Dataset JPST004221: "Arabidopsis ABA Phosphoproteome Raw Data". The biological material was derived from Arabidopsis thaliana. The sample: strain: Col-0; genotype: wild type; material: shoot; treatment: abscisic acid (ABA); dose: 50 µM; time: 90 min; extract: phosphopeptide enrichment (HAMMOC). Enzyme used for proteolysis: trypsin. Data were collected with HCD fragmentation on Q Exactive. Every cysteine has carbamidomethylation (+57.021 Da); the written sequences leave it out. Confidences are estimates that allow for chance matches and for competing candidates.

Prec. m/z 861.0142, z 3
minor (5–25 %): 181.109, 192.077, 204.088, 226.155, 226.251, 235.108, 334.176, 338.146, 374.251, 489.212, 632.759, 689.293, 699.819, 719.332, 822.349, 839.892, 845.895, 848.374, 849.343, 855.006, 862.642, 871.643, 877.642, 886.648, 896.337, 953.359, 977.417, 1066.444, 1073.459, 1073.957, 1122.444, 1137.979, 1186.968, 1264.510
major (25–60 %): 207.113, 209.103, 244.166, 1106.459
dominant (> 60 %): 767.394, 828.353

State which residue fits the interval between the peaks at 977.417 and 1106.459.
The residue matching the gap of 129.042 is glutamate (E), residue mass 129.043.

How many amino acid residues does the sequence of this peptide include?
23 residues in total.

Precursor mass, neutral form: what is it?
2580.021 Da = 3 × (m/z − 1.00728).

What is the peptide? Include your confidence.
1. AHEGEDEGAGLS[Phospho]ELEEEDDDAKR | very strong, 99%

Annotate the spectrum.
181.109 a2
209.103 b2
338.146 b3
374.251 y3
489.212 y8++
632.759 b13-H3PO4++
689.293 b14-H3PO4++
719.332 y6
828.353 precursor-H3PO4+++
848.374 y7
855.006 precursor-H2O+++
896.337 b9
953.359 b10
977.417 y8
1066.444 b11
1073.459 y20-H3PO4++
1073.957 y20-H3PO4++ 13C
1106.459 y9
1122.444 y20++
1137.979 y21-H3PO4++
1186.968 y21++
1264.510 b13-H3PO4

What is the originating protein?
DNAJ protein JJJ1 homolog (JJJ1, Q9C911), residues 281 to 303 (not unique: other genes encoding it, 1).

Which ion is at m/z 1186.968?
The peak at m/z 1186.968 belongs to y21++, i.e. the last 21 residues (EGEDEGAGLSELEEEDDDAKR), charge 2+.